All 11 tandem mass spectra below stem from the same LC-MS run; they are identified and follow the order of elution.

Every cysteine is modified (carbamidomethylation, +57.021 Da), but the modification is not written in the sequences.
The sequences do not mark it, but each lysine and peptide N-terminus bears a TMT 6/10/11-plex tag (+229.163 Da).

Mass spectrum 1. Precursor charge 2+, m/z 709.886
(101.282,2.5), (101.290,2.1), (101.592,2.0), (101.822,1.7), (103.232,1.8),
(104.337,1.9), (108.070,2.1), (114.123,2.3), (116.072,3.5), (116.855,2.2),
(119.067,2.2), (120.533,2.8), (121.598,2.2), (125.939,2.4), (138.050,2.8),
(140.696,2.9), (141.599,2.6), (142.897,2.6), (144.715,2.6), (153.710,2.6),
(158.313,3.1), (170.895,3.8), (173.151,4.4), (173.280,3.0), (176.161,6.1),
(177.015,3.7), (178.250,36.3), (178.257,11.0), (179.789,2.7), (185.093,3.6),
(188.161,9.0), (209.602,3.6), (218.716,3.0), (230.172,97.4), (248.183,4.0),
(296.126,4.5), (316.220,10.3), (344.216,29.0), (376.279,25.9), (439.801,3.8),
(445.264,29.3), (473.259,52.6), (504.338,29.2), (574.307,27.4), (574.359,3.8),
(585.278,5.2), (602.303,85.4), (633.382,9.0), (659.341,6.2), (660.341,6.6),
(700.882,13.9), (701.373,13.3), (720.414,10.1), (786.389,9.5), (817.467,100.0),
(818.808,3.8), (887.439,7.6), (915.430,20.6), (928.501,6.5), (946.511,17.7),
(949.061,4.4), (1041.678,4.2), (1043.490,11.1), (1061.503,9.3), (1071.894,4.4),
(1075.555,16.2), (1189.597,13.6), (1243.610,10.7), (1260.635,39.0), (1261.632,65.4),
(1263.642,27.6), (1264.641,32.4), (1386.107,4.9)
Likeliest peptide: NEEPSEQK (prob. 0.99)
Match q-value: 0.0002
Protein match: DUF5671 domain-containing protein (Dhaf_3477, B8FQ34)
Location: 34-41
Peak annotations:
internal PS: 185.093
tag ion: 230.172
a1: 316.220
b1: 344.216
y1: 376.279
a2: 445.264
b2: 473.259
y2: 504.338
a3: 574.307
b3-NH3: 585.278
b3: 602.303
y3: 633.382
precursor-H2O²⁺: 700.882
precursor-NH3²⁺: 701.373
y4: 720.414
b5: 786.389
y5: 817.467
a6: 887.439
b6: 915.430
y6-H2O: 928.501
y6: 946.511
b7: 1043.490
y7: 1075.555

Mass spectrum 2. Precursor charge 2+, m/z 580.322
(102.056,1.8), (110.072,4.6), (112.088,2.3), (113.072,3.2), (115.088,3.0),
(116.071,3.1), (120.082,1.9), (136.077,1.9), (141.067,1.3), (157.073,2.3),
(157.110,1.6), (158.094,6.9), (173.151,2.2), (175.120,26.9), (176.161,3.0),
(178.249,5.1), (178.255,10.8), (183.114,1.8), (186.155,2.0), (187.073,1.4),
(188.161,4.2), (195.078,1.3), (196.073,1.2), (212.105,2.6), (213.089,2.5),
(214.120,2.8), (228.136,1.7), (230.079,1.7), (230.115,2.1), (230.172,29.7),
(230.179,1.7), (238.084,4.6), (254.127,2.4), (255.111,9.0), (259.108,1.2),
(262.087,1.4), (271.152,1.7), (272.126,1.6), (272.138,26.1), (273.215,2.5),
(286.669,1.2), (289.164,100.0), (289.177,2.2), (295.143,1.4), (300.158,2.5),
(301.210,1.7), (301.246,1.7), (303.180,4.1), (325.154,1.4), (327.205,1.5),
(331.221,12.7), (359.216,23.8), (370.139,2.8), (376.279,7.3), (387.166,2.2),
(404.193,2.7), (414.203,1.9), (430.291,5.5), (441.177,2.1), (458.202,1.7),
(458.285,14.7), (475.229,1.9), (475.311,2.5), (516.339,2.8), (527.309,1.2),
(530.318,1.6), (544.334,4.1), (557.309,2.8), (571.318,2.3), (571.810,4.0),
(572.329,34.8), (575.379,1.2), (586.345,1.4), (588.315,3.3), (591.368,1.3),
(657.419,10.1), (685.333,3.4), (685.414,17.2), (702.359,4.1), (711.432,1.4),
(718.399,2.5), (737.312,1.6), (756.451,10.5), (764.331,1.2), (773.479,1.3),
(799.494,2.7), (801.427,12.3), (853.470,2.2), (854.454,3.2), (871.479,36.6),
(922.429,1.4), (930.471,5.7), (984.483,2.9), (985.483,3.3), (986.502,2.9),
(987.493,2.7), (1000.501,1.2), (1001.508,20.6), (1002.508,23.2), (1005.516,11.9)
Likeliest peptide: EVNLADNR (prob. 0.99)
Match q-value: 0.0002
Protein match: Transcriptional regulator, MarR family (Dhaf_1651, B8FPH2)
Location: 82-89
Peak annotations:
imm. E: 102.056
imm. R-NH3: 112.088
y1-H2O: 157.110
y1-NH3: 158.094
y1: 175.120
internal AD: 187.073
internal VN: 214.120
internal NL: 228.136
internal DN: 230.079
tag ion: 230.172
y2-H2O: 271.152
y2-NH3: 272.138
y2: 289.164
internal LAD: 300.158
internal VNL: 327.205
a1: 331.221
b1: 359.216
y3-NH3: 387.166
y3: 404.193
internal NLAD: 414.203
a2: 430.291
y4-NH3: 458.202
b2: 458.285
y4: 475.229
a3: 544.334
precursor-H2O²⁺: 571.318
precursor-NH3²⁺: 571.810
b3: 572.329
y5: 588.315
a4: 657.419
y6-NH3: 685.333
b4: 685.414
y6: 702.359
b5: 756.451
y7: 801.427
b6-H2O: 853.470
b6-NH3: 854.454
b6: 871.479

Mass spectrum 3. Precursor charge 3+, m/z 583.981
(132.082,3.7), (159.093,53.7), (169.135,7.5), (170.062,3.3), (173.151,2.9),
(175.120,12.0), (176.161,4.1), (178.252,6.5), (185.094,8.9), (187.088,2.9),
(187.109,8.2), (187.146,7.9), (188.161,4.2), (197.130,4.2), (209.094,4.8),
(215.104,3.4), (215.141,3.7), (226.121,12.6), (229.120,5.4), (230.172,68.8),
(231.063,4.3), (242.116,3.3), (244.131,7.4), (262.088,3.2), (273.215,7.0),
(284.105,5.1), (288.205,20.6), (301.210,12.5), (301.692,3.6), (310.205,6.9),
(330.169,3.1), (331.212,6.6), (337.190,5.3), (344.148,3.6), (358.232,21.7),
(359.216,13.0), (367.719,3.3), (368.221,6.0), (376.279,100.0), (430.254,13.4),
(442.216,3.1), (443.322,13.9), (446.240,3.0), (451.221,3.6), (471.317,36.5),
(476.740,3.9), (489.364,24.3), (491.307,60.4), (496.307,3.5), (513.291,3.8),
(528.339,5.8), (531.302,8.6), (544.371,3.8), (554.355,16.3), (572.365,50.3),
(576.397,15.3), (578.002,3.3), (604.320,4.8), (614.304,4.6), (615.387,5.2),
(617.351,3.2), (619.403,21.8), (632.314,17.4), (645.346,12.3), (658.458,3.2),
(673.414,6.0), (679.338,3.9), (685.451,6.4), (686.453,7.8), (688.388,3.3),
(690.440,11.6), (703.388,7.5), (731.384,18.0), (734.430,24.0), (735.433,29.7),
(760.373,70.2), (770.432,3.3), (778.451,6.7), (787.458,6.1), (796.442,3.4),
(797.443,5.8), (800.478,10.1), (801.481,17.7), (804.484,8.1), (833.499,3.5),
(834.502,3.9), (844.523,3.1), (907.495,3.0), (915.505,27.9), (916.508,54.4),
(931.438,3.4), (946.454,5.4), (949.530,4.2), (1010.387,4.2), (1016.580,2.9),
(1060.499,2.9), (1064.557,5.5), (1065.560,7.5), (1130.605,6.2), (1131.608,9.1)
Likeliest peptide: EATNDWNNSLK (prob. 0.99)
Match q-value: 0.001
Protein match: Uncharacterized protein (Dhaf_3159, B8G1C9)
Location: 141-151
Peak annotations:
imm. W: 159.093
tag ion: 230.172
b1: 359.216
y1: 376.279
b2: 430.254
y2: 489.364
b3-H2O: 513.291
b3: 531.302
y3: 576.397
a4: 617.351
b4: 645.346
y4-NH3: 673.414
y4: 690.440
b5: 760.373
y5-NH3: 787.458
y5: 804.484
b6: 946.454
b7: 1060.499

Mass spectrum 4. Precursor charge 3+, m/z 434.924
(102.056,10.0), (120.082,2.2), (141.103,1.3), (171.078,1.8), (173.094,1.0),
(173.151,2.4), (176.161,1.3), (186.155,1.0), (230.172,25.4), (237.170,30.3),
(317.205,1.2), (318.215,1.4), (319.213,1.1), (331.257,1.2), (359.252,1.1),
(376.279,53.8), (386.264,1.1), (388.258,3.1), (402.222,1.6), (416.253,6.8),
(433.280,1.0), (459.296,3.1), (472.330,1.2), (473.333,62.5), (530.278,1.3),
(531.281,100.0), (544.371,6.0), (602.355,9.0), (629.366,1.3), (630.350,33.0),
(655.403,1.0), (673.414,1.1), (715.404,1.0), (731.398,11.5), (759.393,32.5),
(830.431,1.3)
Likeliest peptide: WDVEAPK (prob. 0.99)
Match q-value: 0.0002
Protein match: nitrite reductase (cytochrome; ammonia-forming) (Dhaf_4234, B8FUH1)
Location: 410-416
Peak annotations:
imm. E: 102.056
tag ion: 230.172
y2²⁺: 237.170
y1-NH3: 359.252
y1: 376.279
a1: 388.258
b1: 416.253
y2: 473.333
b2: 531.281
y3: 544.371
a3: 602.355
b3: 630.350
y4-H2O: 655.403
y4: 673.414
a4: 731.398
b4: 759.393
b5: 830.431

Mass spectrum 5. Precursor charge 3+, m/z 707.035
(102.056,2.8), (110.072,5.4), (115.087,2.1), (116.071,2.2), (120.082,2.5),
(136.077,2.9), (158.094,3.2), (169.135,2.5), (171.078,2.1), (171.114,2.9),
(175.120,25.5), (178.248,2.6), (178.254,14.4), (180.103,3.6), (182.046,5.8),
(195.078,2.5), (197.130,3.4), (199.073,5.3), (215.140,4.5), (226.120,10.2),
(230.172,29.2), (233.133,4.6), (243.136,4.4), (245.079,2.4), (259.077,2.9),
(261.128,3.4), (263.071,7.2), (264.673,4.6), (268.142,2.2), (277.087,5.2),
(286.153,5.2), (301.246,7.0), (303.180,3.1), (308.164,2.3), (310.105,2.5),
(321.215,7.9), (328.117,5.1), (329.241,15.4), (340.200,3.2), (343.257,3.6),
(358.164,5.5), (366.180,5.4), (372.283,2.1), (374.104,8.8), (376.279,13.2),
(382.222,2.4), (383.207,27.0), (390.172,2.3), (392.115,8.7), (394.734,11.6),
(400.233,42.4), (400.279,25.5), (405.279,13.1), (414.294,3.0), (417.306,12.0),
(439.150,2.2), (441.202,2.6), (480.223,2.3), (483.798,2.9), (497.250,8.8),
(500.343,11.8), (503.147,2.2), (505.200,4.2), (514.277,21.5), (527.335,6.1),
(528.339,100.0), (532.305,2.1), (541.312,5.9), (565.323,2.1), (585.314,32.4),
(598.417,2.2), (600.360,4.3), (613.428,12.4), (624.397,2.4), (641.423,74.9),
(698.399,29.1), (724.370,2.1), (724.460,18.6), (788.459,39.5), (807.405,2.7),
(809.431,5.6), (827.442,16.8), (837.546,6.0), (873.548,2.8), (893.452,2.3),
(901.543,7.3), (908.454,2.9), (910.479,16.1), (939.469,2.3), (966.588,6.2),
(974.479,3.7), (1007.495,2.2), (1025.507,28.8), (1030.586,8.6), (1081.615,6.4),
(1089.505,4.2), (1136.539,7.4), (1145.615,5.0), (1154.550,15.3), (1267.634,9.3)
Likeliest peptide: VAQIM(ox)LEDM(ox)ELANPQR (prob. 0.99)
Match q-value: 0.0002
Protein match: DNA primase (dnaG, B8FTY2)
Location: 546-561
Peak annotations:
imm. E: 102.056
y1-NH3: 158.094
y1: 175.120
internal LE-CO: 215.140
internal PQ: 226.120
tag ion: 230.172
internal IM(ox)-CO: 233.133
internal LE: 243.136
internal ED: 245.079
internal M(ox)E-H2O: 259.077
internal IM(ox): 261.128
internal DM(ox): 263.071
internal M(ox)E: 277.087
y2-NH3: 286.153
a1: 301.246
y2: 303.180
b1: 329.241
internal LED: 358.164
a2: 372.283
internal EDM(ox)-H2O: 374.104
y3-H2O: 382.222
y3-NH3: 383.207
internal M(ox)LE: 390.172
internal EDM(ox): 392.115
y3: 400.233
b2: 400.279
y4-NH3: 497.250
a3: 500.343
internal M(ox)LED: 505.200
y4: 514.277
b3: 528.339
y5: 585.314
a4: 613.428
b4-NH3: 624.397
b4: 641.423
y6: 698.399
b5-CH4SO: 724.460
b5: 788.459
y7-H2O: 809.431
y7: 827.442
b6-CH4SO: 837.546
a6: 873.548
b6: 901.543
y8-CH4SO: 910.479
b7-CH4SO: 966.588
y8: 974.479
y9-CH4SO: 1025.507
b7: 1030.586
b8-CH4SO: 1081.615
y9: 1089.505
b8: 1145.615
y10-CH4SO: 1154.550
y11-CH4SO: 1267.634

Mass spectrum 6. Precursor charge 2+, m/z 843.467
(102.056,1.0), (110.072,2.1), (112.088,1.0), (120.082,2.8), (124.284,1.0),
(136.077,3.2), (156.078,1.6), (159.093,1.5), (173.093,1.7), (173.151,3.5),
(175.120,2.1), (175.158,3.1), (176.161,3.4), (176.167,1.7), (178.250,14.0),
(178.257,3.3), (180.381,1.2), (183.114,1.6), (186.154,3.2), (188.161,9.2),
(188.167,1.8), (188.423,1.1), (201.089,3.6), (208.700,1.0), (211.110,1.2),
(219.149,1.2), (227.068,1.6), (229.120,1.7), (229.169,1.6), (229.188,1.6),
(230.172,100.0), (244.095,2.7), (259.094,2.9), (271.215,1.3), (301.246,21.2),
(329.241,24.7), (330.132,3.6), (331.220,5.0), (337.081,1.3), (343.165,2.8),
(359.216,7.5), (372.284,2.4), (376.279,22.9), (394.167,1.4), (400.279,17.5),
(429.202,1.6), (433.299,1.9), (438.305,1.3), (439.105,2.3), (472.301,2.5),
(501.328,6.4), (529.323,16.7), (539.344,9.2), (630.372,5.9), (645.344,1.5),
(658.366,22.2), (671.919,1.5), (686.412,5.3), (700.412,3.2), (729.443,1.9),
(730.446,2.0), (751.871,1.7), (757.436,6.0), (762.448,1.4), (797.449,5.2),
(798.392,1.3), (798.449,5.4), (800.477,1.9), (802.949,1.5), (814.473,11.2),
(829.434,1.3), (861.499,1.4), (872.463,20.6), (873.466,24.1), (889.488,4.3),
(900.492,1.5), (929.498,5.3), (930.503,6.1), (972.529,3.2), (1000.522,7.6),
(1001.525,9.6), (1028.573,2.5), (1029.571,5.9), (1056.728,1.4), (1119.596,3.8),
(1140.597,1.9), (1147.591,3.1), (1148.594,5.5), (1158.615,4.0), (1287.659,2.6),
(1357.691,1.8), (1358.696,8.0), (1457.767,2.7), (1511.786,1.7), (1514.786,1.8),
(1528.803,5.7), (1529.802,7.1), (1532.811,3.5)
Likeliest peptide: VAEEVDQFYK (prob. 0.99)
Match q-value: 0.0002
Protein match: Uncharacterized protein (Dhaf_2896, B8FYJ6)
Location: 34-43
Peak annotations:
imm. E: 102.056
imm. F: 120.082
imm. Y: 136.077
tag ion: 230.172
a1: 301.246
b1: 329.241
internal AEE: 330.132
internal VDQ: 343.165
a2: 372.284
y1: 376.279
b2: 400.279
internal AEEV: 429.202
a3: 501.328
b3: 529.323
y2: 539.344
a4: 630.372
b4: 658.366
y3: 686.412
a5: 729.443
b5: 757.436
y4-NH3: 797.449
y4: 814.473
b6: 872.463
y5: 929.498
y5 iso1: 930.503
a7: 972.529
b7: 1000.522
y6: 1028.573
a8: 1119.596
y7-NH3: 1140.597
b8: 1147.591
y9: 1357.691

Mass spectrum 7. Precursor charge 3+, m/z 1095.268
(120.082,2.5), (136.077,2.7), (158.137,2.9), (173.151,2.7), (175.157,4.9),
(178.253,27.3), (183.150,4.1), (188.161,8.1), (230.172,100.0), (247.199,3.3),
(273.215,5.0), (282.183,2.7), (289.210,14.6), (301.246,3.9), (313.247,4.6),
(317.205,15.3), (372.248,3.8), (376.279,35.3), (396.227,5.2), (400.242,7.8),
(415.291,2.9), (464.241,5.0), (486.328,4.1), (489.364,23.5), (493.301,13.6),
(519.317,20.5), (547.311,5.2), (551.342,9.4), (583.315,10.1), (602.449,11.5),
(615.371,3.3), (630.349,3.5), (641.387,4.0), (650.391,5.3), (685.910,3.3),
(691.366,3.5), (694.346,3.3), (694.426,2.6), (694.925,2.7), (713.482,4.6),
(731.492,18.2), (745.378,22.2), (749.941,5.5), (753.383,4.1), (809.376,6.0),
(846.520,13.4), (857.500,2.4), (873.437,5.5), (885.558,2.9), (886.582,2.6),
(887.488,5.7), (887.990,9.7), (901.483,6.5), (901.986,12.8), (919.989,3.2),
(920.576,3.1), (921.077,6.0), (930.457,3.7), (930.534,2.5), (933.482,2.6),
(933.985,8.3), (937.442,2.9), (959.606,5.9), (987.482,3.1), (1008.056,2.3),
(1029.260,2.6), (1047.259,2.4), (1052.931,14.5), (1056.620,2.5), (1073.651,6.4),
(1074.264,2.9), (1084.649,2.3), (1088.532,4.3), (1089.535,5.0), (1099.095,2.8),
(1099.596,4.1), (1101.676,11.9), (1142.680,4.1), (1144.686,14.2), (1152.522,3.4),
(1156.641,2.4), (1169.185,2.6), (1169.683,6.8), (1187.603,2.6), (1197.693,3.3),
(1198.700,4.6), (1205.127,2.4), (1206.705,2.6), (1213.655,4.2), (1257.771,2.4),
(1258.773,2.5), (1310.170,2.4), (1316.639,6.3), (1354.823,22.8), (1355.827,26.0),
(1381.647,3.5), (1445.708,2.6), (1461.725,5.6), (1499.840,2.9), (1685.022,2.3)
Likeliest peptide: SM(ox)FM(ox)DQGGTVEAGKPIANIDEILK (prob. 0.99)
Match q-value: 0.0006
Protein match: Urocanate reductase (Dhaf_1658, B8FPP0)
Location: 571-594
Peak annotations:
imm. F: 120.082
tag ion: 230.172
internal PIA: 282.183
a1: 289.210
b1: 317.205
y1: 376.279
internal PIAN: 396.227
b2-CH4SO: 400.242
b2: 464.241
internal AGK: 486.328
y2: 489.364
b3-CH4SO: 547.311
a3: 583.315
y3: 602.449
internal EAGK: 615.371
b4-CH4SO: 694.346
y4-H2O: 713.482
y4: 731.492
b5-CH4SO: 809.376
y5: 846.520
y13²⁺: 920.576
y13²⁺ iso1: 921.077
b6-CH4SO: 937.442
y6: 959.606
y7-NH3: 1056.620
y7: 1073.651
y8: 1144.686
b9-CH4SO: 1152.522
y19-NH3²⁺: 1197.693
y9: 1257.771
y9 iso1: 1258.773
y10: 1354.823
y10 iso1: 1355.827

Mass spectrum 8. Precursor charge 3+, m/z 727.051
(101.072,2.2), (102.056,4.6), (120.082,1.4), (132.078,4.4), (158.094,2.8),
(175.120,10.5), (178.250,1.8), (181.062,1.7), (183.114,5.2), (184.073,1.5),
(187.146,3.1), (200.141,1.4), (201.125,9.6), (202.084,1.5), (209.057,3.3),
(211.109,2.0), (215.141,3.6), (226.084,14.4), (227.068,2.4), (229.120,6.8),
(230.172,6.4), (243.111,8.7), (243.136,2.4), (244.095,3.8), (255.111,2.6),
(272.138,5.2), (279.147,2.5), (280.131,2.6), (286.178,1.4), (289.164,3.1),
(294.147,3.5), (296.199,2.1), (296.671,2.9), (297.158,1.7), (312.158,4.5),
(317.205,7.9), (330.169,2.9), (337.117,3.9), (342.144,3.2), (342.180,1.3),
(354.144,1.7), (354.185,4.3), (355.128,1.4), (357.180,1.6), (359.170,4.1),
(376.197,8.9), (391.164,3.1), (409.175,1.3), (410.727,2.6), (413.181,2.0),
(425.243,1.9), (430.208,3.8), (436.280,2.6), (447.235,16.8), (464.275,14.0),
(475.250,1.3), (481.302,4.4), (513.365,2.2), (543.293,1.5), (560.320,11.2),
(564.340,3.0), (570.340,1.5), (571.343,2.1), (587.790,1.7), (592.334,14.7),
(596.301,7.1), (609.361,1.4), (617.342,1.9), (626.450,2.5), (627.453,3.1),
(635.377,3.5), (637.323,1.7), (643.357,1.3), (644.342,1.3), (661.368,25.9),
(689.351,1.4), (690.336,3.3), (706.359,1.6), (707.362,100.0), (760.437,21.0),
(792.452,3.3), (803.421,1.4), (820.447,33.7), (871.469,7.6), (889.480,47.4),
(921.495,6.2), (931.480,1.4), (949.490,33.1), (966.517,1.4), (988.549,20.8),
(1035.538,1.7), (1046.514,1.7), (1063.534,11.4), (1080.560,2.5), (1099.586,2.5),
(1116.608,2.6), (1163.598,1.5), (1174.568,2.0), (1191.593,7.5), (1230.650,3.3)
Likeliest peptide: SFQDLENQVEVTLASNR (prob. 0.99)
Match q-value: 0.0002
Protein match: FAD-dependent pyridine nucleotide-disulphide oxidoreductase (Dhaf_1505, B8FP32)
Location: 217-233
Peak annotations:
imm. Q: 101.072
imm. E: 102.056
imm. F: 120.082
y1-NH3: 158.094
y1: 175.120
internal VT-H2O: 183.114
internal SN-H2O: 184.073
internal TL-CO: 187.146
internal VT: 201.125
internal SN: 202.084
internal TL: 215.141
internal DL: 229.120
tag ion: 230.172
internal NQ: 243.111
internal LE: 243.136
internal QD: 244.095
y2-NH3: 272.138
internal TLA: 286.178
y2: 289.164
internal EVT-H2O: 312.158
b1: 317.205
internal EVT: 330.169
internal NQV: 342.180
internal QDL: 357.180
y3-NH3: 359.170
y3: 376.197
internal FQD: 391.164
y4-NH3: 430.208
a2: 436.280
y4: 447.235
b2: 464.275
y5-NH3: 543.293
y5: 560.320
a3: 564.340
b3: 592.334
y6-H2O: 643.357
y6-NH3: 644.342
y6: 661.368
b4-H2O: 689.351
b4-NH3: 690.336
b4: 707.362
y7: 760.437
a5: 792.452
b5-NH3: 803.421
b5: 820.447
y8-H2O: 871.469
y8: 889.480
a6: 921.495
b6-H2O: 931.480
b6: 949.490
y9: 988.549
a7: 1035.538
b7-NH3: 1046.514
b7: 1063.534
y10-NH3: 1099.586
y10: 1116.608
a8: 1163.598
b8-NH3: 1174.568
b8: 1191.593
y11: 1230.650

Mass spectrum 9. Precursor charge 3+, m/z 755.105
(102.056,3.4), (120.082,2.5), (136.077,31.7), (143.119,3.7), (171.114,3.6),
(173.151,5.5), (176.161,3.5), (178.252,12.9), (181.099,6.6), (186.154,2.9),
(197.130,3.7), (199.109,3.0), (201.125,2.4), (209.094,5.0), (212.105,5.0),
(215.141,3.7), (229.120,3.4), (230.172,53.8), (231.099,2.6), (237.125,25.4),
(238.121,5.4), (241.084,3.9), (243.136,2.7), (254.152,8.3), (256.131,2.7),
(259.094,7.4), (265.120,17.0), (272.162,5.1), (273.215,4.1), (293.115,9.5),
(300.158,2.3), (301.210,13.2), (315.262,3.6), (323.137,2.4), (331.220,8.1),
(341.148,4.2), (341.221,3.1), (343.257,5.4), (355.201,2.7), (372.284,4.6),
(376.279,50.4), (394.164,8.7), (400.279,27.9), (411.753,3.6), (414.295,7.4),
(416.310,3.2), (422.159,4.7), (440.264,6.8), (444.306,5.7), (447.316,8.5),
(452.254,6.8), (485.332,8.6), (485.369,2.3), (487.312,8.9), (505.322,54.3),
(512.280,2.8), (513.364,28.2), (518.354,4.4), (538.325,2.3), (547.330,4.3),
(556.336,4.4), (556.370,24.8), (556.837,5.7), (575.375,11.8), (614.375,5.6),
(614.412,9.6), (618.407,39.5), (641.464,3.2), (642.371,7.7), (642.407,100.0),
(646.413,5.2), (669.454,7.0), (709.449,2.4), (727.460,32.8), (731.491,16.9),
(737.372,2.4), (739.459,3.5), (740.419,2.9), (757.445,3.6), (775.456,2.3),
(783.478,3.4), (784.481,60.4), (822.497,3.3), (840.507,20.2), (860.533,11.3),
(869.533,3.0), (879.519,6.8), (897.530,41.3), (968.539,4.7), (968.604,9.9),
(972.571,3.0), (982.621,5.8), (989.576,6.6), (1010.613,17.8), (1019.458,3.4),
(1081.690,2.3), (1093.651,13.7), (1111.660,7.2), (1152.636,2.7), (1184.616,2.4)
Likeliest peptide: AVLEPTGITYEELLEK (prob. 0.99)
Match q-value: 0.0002
Protein match: Molybdopterin oxidoreductase (Dhaf_3471, B8FQ28)
Location: 586-601
Peak annotations:
imm. E: 102.056
imm. Y: 136.077
internal GI-CO: 143.119
internal GI: 171.114
internal PT-H2O: 181.099
internal IT-H2O: 197.130
internal PT: 199.109
internal IT: 215.141
tag ion: 230.172
internal EE-CO: 231.099
internal TY-CO: 237.125
internal PTG-H2O: 238.121
internal EE-H2O: 241.084
internal LE: 243.136
internal TGI-H2O: 254.152
internal PTG: 256.131
internal EE: 259.094
internal TY: 265.120
internal TGI: 272.162
a1: 273.215
internal YE: 293.115
b1: 301.210
a2: 372.284
y1: 376.279
internal TYE: 394.164
b2: 400.279
internal YEE: 422.159
a3: 485.369
y2-H2O: 487.312
y2: 505.322
b3: 513.364
a4: 614.412
y3: 618.407
b4: 642.407
y4: 731.491
b5: 739.459
b6-H2O: 822.497
b6: 840.507
y5: 860.533
a7: 869.533
b7-H2O: 879.519
b7: 897.530
a8: 982.621
y6: 989.576
b8: 1010.613
b9-H2O: 1093.651
b9: 1111.660
y7: 1152.636

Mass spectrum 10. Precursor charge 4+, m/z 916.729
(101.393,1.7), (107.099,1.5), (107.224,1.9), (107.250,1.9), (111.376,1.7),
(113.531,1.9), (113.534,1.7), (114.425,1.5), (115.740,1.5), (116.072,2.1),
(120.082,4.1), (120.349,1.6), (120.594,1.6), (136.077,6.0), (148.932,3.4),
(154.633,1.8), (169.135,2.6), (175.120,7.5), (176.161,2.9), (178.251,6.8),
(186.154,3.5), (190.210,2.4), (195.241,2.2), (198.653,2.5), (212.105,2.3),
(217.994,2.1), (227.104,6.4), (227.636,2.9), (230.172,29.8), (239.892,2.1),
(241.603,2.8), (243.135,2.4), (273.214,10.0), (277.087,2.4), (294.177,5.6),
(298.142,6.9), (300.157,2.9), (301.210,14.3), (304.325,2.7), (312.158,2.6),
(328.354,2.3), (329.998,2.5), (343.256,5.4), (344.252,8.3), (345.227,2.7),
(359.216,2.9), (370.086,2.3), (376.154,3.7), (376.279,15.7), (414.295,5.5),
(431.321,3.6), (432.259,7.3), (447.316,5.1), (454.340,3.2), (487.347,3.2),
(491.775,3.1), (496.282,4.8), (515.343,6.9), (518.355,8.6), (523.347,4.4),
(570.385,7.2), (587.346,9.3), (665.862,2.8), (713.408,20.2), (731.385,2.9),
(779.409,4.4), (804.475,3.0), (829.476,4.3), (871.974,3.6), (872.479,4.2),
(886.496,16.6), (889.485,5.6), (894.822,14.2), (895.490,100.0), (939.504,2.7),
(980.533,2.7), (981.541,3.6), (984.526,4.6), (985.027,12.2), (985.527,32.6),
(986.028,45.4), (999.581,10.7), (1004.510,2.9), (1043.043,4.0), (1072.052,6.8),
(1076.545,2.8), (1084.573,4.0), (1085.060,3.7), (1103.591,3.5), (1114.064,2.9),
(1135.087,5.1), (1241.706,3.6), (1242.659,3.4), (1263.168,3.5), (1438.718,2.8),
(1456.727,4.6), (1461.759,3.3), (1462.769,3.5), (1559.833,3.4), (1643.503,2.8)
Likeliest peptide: LPM(ox)LEGILEYGGVDFSQIHTDEEAQQAAK (prob. 0.90)
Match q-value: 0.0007
Protein match: Lysine--tRNA ligase (lysS, B8FZE8)
Location: 309-337
Peak annotations:
imm. F: 120.082
imm. Y: 136.077
tag ion: 230.172
b1: 343.256
y1: 376.279
y2: 447.316
y3: 518.355
b3-CH4SO: 523.347
b3: 587.346
b5: 829.476
b6: 886.496
b7: 999.581
y8: 1103.591
b9: 1241.706
y11-H2O: 1438.718
y11: 1456.727

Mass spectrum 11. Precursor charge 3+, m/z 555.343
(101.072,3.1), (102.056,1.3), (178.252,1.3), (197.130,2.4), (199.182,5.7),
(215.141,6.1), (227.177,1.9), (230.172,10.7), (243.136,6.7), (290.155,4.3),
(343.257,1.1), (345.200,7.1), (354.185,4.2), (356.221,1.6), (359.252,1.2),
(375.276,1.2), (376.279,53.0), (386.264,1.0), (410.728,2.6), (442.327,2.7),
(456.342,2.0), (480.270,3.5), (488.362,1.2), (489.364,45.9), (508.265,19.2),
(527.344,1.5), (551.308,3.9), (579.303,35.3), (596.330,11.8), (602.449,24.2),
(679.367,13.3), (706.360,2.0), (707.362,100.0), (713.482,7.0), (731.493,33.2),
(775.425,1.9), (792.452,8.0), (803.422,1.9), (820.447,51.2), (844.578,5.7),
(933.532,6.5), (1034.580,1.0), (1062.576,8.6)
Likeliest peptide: DYAQLIELIK (prob. 0.99)
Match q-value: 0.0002
Protein match: Periplasmic solute binding protein (Dhaf_2998, B8FYU8)
Location: 256-265
Peak annotations:
imm. Q: 101.072
imm. E: 102.056
internal LI-CO: 199.182
internal IE-CO: 215.141
internal LI: 227.177
tag ion: 230.172
internal IE: 243.136
b1: 345.200
internal LIE: 356.221
y1-NH3: 359.252
y1: 376.279
a2: 480.270
y2: 489.364
b2: 508.265
a3: 551.308
b3: 579.303
y3: 602.449
a4: 679.367
b4: 707.362
y4-H2O: 713.482
y4: 731.493
a5: 792.452
b5-NH3: 803.422
b5: 820.447
y5: 844.578
b6: 933.532
a7: 1034.580
b7: 1062.576

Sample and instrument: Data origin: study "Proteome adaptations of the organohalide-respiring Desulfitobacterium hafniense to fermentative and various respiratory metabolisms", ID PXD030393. Sample source (organism): Desulfitobacterium hafniense DCB-2. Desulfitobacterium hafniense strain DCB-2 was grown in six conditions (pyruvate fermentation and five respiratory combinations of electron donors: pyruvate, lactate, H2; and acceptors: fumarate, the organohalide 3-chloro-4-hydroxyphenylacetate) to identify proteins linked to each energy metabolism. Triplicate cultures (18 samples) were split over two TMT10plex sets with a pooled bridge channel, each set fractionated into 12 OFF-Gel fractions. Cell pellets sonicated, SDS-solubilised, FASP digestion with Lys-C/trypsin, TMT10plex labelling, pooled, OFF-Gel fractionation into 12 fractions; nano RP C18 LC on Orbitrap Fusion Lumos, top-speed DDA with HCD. Conditions of this sample: strain: DCB-2; material: cells; extract: OFF-Gel peptide fraction; fraction: 01. The proteins were cleaved with trypsin. Acquisition details: instrument Orbitrap Fusion Lumos, fragmentation HCD.